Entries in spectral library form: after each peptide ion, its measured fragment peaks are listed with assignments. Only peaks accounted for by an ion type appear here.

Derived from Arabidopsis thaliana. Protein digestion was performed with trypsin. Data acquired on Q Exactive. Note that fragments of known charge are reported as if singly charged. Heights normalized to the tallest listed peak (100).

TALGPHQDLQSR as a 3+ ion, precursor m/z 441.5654
[145.096,68%] <a2>
[155.081,10%] <b2-H2O>
[173.091,32%] <b2>
[175.118,14%] <y1>
[235.117,12%] <internal-PH>
[390.208,7%] <y3>
[503.291,22%] <y4>
[510.744,11%] <y9-NH3^2+>
[566.793,8%] <y10-H2O^2+>
[618.317,26%] <y5>
[729.352,8%] <y6-NH3>
[746.375,65%] <y6>
[883.434,99%] <y7>
[980.485,53%] <y8>
[1037.506,83%] <y9>
[1150.589,100%] <y10>
[1221.629,27%] <y11>
Confidence: 0.99